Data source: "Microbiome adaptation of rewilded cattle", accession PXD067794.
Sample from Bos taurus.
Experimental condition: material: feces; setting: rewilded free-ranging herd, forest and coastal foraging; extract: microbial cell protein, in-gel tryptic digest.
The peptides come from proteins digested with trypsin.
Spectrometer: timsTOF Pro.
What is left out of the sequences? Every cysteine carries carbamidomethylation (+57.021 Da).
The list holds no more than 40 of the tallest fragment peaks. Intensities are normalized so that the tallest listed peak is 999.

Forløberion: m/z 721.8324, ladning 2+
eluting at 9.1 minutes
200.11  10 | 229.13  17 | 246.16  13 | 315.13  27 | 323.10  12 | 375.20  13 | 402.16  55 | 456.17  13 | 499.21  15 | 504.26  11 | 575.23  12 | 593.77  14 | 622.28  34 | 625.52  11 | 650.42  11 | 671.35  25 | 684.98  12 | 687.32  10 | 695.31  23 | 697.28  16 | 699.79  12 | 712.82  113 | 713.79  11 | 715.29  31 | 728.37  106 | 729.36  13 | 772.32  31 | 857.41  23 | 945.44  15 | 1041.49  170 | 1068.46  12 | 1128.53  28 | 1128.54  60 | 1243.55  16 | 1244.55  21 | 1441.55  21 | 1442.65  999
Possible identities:
#1 AQDSPSEGPAQEAR | 0.99
Modified residues: none
Calculated monoisotopic mass: 1441.6433 Da
Mass error: +4.8 ppm
Matched intensity: 87%
Cleavages seen: 9 of 13
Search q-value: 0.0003
Protein match: Cadherin related family member 2 (CDHR2, A0ABI0NJ88)
Observed mass: 1441.650 Da
Fragment annotation:
246.16  y2
375.20  y3
671.35  y6
728.37  y7
857.41  y8
1041.49  y10
1128.53  y11
1243.55  y12
622.28  y12 2+
200.11  b2
315.13  b3
402.16  b4
499.21  b5
715.29  b7
772.32  b8
1068.46  b11
229.13  y2-NH3
697.28  b7-H2O
712.82  precursor-H2O 2+
1442.65  precursor
1244.55  y12 M+1